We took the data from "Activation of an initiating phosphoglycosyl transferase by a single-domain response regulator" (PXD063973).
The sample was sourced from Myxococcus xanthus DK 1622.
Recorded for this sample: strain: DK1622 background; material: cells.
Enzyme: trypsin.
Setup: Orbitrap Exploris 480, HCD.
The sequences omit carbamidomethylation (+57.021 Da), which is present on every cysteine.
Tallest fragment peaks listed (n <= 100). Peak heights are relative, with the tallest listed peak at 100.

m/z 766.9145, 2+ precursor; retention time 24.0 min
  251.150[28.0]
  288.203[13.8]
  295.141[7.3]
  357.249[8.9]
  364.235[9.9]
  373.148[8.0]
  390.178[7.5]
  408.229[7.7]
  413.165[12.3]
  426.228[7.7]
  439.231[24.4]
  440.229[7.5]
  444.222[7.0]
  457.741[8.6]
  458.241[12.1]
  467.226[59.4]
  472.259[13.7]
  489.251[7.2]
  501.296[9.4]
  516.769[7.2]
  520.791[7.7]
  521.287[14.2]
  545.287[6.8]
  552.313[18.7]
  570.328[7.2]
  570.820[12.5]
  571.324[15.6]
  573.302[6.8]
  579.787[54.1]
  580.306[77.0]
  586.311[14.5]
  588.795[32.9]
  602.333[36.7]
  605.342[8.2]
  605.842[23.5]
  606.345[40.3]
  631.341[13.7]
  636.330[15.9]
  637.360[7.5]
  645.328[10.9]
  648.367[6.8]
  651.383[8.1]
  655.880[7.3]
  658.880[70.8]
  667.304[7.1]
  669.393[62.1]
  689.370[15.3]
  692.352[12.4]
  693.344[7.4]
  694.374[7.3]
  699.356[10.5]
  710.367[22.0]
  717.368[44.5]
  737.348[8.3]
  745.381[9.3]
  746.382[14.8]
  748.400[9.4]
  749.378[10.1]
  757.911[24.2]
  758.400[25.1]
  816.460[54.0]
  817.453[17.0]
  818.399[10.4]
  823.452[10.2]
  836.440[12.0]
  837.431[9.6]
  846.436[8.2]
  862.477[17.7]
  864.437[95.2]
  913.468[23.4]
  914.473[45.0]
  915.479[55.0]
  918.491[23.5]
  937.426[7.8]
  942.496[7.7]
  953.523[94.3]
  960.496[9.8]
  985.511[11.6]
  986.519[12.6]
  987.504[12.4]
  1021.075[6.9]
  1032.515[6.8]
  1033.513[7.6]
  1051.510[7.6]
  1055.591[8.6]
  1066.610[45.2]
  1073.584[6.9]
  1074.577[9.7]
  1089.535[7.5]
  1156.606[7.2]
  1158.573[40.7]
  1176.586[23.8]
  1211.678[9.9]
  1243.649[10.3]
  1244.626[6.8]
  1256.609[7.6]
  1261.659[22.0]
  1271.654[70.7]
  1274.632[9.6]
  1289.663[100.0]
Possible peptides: {"TDLHLHFPAGSIPK": "99%"}
Modified residues: none | Formula: C71H109N19O19 | Calculated monoisotopic mass: 1531.8147 Da | Precursor mass error: -0.2 ppm | Matched intensity: 60% | Bond coverage: 10 of 13 | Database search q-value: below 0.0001 | Observed mass: 1531.814 Da | Stretches of unproven order: T1-D2, P8-A9, P13-K14
Assignments: internal-LH at 251.150, y3 at 357.249, internal-LHL at 364.235, a4 at 439.231, b4 at 467.226, y5 at 501.296, b9++ at 516.769, b10++ at 545.287, a5 at 552.313, b11-H2O++ at 579.787, b5 at 580.306, b11++ at 588.795, y11++ at 602.333, b12-H2O++ at 636.330, b12++ at 645.328, y7-H2O at 651.383, y12++ at 658.880, y7 at 669.393, a6 at 689.370, b6-H2O at 699.356, b6 at 717.368, prec-H2O++ at 757.911, prec-NH3++ at 758.400, y8 at 816.460, a7 at 836.440, b7-H2O at 846.436, b7 at 864.437, y9 at 953.523, b9 at 1032.515, b9 13C at 1033.513, y10 at 1066.610, b10 at 1089.535, b11-H2O at 1158.573, b11 at 1176.586, b12-H2O at 1271.654, b12 at 1289.663